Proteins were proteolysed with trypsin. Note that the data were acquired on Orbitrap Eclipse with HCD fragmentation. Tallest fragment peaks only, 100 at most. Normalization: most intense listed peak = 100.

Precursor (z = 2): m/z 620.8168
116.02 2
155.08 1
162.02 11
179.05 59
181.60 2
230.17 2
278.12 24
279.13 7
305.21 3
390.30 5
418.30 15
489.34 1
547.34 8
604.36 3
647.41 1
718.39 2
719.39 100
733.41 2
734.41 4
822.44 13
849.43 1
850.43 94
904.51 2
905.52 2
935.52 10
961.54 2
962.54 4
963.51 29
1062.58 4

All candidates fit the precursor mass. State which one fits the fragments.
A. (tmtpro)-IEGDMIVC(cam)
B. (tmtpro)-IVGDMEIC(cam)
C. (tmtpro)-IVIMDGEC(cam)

The answer is A. Per candidate, the matched b and y ions number 9 for A, 3 for B and 3 for C.

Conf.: almost certain, 99%
Assigned peaks: 719.39: b4; 850.43: b5; 179.05: y1; 963.51: b6; 278.12: y2; 418.30: b1; 822.44: a5; 935.52: a6; 547.34: b2; 390.30: a1; 1062.58: b7; 305.21: tag ion; 604.36: b3